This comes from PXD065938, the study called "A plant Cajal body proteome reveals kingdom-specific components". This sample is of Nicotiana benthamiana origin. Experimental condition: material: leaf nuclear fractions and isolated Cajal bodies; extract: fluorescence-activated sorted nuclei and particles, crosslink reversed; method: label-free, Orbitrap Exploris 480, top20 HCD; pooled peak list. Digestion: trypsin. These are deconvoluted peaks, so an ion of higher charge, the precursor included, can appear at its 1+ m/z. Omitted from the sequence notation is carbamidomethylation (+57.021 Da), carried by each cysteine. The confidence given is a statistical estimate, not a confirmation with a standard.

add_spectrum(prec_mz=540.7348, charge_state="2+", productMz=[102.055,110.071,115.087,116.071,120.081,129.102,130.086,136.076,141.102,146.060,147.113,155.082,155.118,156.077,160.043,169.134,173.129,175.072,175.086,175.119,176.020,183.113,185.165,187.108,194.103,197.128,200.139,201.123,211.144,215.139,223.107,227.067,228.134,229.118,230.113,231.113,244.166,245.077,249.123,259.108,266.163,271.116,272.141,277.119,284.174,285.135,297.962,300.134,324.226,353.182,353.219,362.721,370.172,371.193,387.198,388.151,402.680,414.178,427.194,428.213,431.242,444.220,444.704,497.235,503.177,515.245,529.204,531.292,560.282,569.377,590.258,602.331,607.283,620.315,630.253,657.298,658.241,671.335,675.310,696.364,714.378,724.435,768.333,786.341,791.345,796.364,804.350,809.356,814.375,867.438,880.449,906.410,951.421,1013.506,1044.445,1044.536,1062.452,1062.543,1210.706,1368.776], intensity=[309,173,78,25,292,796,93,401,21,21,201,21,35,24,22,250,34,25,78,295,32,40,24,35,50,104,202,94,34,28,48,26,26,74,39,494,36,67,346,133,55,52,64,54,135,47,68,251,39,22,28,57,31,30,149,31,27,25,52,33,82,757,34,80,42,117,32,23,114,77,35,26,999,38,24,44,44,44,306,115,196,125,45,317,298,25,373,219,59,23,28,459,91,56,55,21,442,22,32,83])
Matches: {"EFEDEFHK": 0.99}
Modified residues: none
Calculated mass: 1079.4560 Da
Intensity explained: 33%
Cleavages seen: 7 of 7
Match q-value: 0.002
Neutral mass: 1079.455 Da
Stretches of unproven order: none
Peaks accounted for: 129.102 y1-H2O, 804.350 y6, 249.123 a2, 786.341 y6-H2O, 102.055 a1, 675.310 y5, 120.081 imm(F), 147.113 y1, 110.071 imm(H), 284.174 y2, 259.108 b2-H2O, 560.282 y4, 130.086 y1-NH3, 951.421 y7, 431.242 y3, 266.163 y2-H2O, 277.119 b2, 657.298 y5-H2O, 503.177 b4-H2O, 529.204 internal-DEFH, 388.151 b3-H2O, 402.680 y6++, 414.178 internal-EFH